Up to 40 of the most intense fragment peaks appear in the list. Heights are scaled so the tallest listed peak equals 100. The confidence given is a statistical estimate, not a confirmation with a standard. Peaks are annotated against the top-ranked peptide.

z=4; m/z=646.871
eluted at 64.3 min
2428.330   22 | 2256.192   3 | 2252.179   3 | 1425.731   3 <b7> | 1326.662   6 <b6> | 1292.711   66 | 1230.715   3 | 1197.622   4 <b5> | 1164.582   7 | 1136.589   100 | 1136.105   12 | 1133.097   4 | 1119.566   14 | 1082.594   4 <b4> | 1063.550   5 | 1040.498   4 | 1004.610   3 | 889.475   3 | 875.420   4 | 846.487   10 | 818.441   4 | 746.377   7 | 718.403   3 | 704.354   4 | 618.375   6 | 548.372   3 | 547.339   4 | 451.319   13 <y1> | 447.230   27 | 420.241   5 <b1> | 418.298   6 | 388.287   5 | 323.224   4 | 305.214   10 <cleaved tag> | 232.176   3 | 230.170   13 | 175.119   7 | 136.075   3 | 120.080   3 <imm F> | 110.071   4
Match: [TMTpro]-DK[TMTpro]DDDEVFEK[TMTpro]K[TMTpro] (0.90)
Modified residues: a TMTpro tag on the N-terminus, a TMTpro tag on K2, a TMTpro tag on K10 and a TMTpro tag on K11
Elemental formula: C90[13C]28H190N18[15N]8O36
Intensity explained: 11%
Bonds covered: 6 of 10
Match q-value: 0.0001
Protein: Eukaryotic translation initiation factor 4 gamma 1 (Eif4g1, Q6NZJ6)
Protein positions: 858-868
Organism: Mus musculus
Further peaks fit a co-eluting peptide: [TMTpro]-LEALDANSR (2+, m/z 646.86): y1 175.12, y4 447.23, b2 547.34, b3 618.38, y7 746.38, b5 846.49, y8 875.42

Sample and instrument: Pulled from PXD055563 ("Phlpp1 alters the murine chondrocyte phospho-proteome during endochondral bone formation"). Origin (species): Mus musculus. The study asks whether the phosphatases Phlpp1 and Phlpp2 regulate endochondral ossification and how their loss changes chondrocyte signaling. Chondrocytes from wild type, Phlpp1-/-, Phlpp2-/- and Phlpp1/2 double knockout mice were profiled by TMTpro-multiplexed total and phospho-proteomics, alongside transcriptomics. Sample details: material: chondrocytes; extract: total protein (unenriched); fraction: 11. Protease used: trypsin. Data were collected on Orbitrap Fusion Lumos.